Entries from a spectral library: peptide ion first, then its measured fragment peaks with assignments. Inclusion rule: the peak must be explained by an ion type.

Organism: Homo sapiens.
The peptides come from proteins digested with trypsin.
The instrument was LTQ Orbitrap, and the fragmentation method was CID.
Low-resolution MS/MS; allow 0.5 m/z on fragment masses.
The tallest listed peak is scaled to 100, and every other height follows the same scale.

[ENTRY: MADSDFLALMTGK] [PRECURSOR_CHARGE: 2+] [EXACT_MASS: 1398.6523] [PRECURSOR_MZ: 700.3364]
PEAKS
(305.41, 15) (y3)
(436.25, 23) (y4)
(549.30, 62) (y5)
(667.41, 58) (b6)
(691.28, 100) (p-H2O++)
(733.34, 24) (y7)
(780.16, 22) (b7)
(995.23, 31) (y9)
(1077.38, 29) (b10-H2O)
(1095.26, 57) (b10)
(1196.35, 16) (b11)
(1197.58, 30) (y11)
END
Certainty: near certain

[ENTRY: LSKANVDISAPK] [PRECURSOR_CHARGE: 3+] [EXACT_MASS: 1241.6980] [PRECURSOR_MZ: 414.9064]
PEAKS
(129.21, 4) (y1-H2O)
(201.71, 4) (y4++)
(315.88, 10) (y6++)
(364.68, 37) (b7++)
(385.37, 3) (y4-NH3)
(402.41, 100) (y4)
(403.39, 17) (y4 13C)
(515.52, 23) (y5)
(516.65, 6) (y5 13C)
(613.48, 8) (b6)
(614.41, 2) (b6 13C)
(630.51, 24) (y6)
(728.46, 31) (b7)
(841.56, 12) (b8)
(842.50, 3) (b8 13C)
END
Certainty: very likely